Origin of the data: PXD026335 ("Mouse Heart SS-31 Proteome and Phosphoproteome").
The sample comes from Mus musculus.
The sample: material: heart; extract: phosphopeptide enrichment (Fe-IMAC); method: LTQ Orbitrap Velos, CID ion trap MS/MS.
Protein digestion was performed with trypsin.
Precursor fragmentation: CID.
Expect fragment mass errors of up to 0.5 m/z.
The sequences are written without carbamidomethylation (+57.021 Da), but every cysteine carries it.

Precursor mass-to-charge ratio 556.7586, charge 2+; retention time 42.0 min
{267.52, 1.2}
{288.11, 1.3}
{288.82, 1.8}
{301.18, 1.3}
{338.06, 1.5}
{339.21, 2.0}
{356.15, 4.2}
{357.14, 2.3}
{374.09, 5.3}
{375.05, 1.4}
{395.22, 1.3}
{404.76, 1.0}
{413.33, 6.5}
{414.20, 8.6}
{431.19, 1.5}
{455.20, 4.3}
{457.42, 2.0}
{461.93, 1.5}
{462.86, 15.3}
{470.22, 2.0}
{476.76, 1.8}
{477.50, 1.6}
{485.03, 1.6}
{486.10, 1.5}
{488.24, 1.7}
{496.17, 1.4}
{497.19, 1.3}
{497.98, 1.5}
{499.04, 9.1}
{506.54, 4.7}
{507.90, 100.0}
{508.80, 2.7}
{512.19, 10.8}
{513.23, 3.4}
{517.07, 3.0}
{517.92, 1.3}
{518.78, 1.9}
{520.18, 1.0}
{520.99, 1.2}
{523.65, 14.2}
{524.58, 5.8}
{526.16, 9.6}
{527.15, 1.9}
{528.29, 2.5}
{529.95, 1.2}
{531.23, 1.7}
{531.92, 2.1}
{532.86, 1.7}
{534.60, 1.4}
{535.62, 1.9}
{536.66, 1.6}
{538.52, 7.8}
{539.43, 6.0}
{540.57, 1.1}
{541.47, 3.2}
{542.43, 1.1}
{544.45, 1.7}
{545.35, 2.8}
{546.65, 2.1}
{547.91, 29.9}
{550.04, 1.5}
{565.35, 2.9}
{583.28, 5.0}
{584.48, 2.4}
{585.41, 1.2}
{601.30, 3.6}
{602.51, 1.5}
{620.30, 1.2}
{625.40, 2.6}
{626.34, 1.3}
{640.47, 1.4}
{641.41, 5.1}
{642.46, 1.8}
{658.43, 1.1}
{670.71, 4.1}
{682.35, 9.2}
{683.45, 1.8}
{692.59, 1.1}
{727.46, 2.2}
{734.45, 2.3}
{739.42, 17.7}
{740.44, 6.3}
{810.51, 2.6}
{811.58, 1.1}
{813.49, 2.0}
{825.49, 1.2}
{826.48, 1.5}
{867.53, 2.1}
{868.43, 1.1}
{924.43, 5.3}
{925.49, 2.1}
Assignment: TSGGAGGLGS[Phospho]LR
Confidence: high
PTMs: phosphorylation on S10
Error: +0.3 ppm
Share of listed intensity explained: 62%
Bonds covered: 8 of 11
Protein: Desmin (Des, P31001)
Protein positions: 59-70
Taxon: Mus musculus
Measured neutral mass: 1111.503 Da
Residues whose order the peaks leave open: T1-S2, S10-R12
Matched peaks: 455.20 y3 | 512.19 y4 | 625.40 y5 | 682.35 y6 | 739.42 y7 | 810.51 y8 | 867.53 y9 | 924.43 y10 | 462.86 y10++ | 374.09 b5 | 601.30 b8 | 414.20 y4-H3PO4 | 641.41 y7-H3PO4 | 826.48 y10-H3PO4 | 356.15 b5-H2O | 583.28 b8-H2O | 727.46 b10-H3PO4 | 507.90 precursor-H3PO4++ | 547.91 precursor-H2O++ | 375.05 b5 M+1 | 513.23 y4 M+1 | 626.34 y5 M+1 | 642.46 y7-H3PO4 M+1 | 683.45 y6 M+1 | 740.44 y7 M+1 | 811.58 y8 M+1 | 868.43 y9 M+1 | 925.49 y10 M+1